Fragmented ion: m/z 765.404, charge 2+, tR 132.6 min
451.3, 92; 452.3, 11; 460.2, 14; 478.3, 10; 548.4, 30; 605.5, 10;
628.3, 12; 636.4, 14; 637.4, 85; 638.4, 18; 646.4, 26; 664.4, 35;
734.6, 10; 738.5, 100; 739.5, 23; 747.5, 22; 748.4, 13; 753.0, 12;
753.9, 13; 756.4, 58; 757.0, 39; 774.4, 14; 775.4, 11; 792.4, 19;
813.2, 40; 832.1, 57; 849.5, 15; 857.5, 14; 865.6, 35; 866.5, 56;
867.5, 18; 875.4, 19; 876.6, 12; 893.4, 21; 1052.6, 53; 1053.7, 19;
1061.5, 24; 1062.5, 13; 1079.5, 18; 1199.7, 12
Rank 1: TTGAFWQTWK(tmtpro)
Conf.: secure
Elemental formula: C67[13C]7H105N15[15N]2O18
Cleavages seen: 6 of 9
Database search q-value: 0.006
Organism: Homo sapiens
Order not shown by the fragments: T1-A4
Fragment ions:
451.3, 92 y1; 452.3, 11 y1 M+1; 460.2, 14 b5-H2O; 478.3, 10 b5; 548.4, 30 ?; 605.5, 10 ?;
628.3, 12 ?; 636.4, 14 ?; 637.4, 85 y2; 638.4, 18 y2 M+1; 646.4, 26 b6-H2O; 664.4, 35 b6 or y8(2+);
734.6, 10 ?; 738.5, 100 y3; 739.5, 23 y3 M+1; 747.5, 22 ?; 748.4, 13 ?; 753.0, 12 ?;
753.9, 13 ?; 756.4, 58 prec-H2O(2+); 757.0, 39 ?; 774.4, 14 b7-H2O; 775.4, 11 ?; 792.4, 19 b7;
813.2, 40 ?; 832.1, 57 ?; 849.5, 15 y4-NH3; 857.5, 14 ?; 865.6, 35 ?; 866.5, 56 y4;
867.5, 18 y4 M+1; 875.4, 19 b8-H2O; 876.6, 12 b8-H2O M+1; 893.4, 21 b8; 1052.6, 53 y5; 1053.7, 19 y5 M+1;
1061.5, 24 b9-H2O; 1062.5, 13 ?; 1079.5, 18 b9; 1199.7, 12 y6

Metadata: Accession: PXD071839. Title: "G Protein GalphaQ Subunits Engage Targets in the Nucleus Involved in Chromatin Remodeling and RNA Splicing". This one is from Homo sapiens. Experimental condition: strain: HEK293A; material: cells; extract: streptavidin pulldown of biotinylated proteins; multiplexed conditions: Galphaq(Q209L)-TurboID, Galphaq(wild type)-TurboID, TurboID-CaaX control. Digest: trypsin. Instrument: Orbitrap Fusion (fragmentation by CID). Fragment masses are of low resolution, good to about 0.5 m/z.